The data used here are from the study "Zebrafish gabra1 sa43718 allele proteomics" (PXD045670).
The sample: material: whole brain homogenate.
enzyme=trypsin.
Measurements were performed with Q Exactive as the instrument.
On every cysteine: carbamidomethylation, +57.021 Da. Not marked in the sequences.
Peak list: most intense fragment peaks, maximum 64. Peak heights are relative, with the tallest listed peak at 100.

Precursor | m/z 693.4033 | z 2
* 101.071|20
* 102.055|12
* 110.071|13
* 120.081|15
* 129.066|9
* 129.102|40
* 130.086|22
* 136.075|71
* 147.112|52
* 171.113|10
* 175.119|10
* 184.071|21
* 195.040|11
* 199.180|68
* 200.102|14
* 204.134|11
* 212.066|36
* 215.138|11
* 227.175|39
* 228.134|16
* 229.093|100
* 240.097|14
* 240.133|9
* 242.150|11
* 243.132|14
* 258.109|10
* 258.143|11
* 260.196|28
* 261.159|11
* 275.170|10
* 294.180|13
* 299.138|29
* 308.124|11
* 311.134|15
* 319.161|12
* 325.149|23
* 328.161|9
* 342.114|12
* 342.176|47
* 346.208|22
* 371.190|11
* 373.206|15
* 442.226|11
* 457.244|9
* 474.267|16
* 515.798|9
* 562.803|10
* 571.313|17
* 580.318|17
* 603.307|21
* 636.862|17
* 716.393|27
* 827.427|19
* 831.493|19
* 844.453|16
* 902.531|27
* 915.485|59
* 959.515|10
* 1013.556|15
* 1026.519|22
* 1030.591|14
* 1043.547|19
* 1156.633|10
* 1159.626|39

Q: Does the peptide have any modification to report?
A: Nope.

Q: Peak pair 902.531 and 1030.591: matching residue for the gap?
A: The spacing comes out at 128.060. That corresponds to glutamine (Q), residue mass 128.059.

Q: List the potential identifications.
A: ILEQANSKLELK
Confidence in the match: near certain
Other contenders: none close

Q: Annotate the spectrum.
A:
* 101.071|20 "Q immonium"
* 102.055|12 "E immonium"
* 110.071|13 "unassigned"
* 120.081|15 "unassigned"
* 129.066|9 "unassigned"
* 129.102|40 "y1-H2O"
* 130.086|22 "y1-NH3"
* 136.075|71 "unassigned"
* 147.112|52 "y1"
* 171.113|10 "unassigned"
* 175.119|10 "unassigned"
* 184.071|21 "unassigned"
* 195.040|11 "unassigned"
* 199.180|68 "a2"
* 200.102|14 "unassigned"
* 204.134|11 "unassigned"
* 212.066|36 "unassigned"
* 215.138|11 "unassigned"
* 227.175|39 "b2"
* 228.134|16 "unassigned"
* 229.093|100 "unassigned"
* 240.097|14 "unassigned"
* 240.133|9 "unassigned"
* 242.150|11 "unassigned"
* 243.132|14 "unassigned"
* 258.109|10 "unassigned"
* 258.143|11 "unassigned"
* 260.196|28 "y2"
* 261.159|11 "unassigned"
* 275.170|10 "unassigned"
* 294.180|13 "unassigned"
* 299.138|29 "unassigned"
* 308.124|11 "unassigned"
* 311.134|15 "unassigned"
* 319.161|12 "unassigned"
* 325.149|23 "unassigned"
* 328.161|9 "unassigned"
* 342.114|12 "unassigned"
* 342.176|47 "unassigned"
* 346.208|22 "unassigned"
* 371.190|11 "int. LEQ"
* 373.206|15 "unassigned"
* 442.226|11 "int. LEQA"
* 457.244|9 "unassigned"
* 474.267|16 "unassigned"
* 515.798|9 "y9²⁺"
* 562.803|10 "unassigned"
* 571.313|17 "y10-H2O²⁺"
* 580.318|17 "y10²⁺"
* 603.307|21 "unassigned"
* 636.862|17 "y11²⁺"
* 716.393|27 "unassigned"
* 827.427|19 "unassigned"
* 831.493|19 "y7"
* 844.453|16 "unassigned"
* 902.531|27 "y8"
* 915.485|59 "unassigned"
* 959.515|10 "unassigned"
* 1013.556|15 "y9-NH3"
* 1026.519|22 "unassigned"
* 1030.591|14 "y9"
* 1043.547|19 "unassigned"
* 1156.633|10 "unassigned"
* 1159.626|39 "y10"

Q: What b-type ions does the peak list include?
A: b2.

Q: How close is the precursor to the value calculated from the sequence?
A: That is an error of -0.4 ppm, since the calculated m/z is 693.4036.

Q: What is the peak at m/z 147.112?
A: The signal at m/z 147.112 corresponds to y1, namely the last residue (K), charge 1+.

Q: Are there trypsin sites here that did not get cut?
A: 1 found, after K8.